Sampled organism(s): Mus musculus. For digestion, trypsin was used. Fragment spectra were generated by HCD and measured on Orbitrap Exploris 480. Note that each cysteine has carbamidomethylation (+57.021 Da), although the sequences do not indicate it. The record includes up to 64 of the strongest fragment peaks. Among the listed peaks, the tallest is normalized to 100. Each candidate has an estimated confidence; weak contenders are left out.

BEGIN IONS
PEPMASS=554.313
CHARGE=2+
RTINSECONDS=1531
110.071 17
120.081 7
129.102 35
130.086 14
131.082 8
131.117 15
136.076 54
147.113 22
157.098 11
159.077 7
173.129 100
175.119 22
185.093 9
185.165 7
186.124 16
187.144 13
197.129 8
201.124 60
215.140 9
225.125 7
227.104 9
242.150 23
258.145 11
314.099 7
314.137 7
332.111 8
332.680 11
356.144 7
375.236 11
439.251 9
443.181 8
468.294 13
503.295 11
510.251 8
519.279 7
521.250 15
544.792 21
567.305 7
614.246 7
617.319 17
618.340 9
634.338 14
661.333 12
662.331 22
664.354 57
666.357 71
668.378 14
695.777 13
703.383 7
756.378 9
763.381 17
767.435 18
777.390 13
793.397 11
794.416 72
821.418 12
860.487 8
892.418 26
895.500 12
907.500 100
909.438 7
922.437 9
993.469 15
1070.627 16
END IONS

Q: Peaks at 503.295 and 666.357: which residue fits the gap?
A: The difference is 163.062, which corresponds to tyrosine (Y), residue mass 163.063.

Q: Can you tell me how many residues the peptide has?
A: 9 residues in total.

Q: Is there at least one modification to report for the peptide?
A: No, none to report.

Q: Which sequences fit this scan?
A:
* TVIQYQTVR, almost certain

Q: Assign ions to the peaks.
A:
- 907.500: y7+
- 173.129: a2+
- 794.416: y6+
- 666.357: y5+
- 201.124: b2+
- 136.076: imm Y
- 242.150: internal-IQ
- 175.119: y1+
- 777.390: y6-NH3+
- 375.236: y3+
- 503.295: y4+

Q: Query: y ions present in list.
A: y1, y3, y4, y5, y6 and y7.

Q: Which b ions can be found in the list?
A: b2.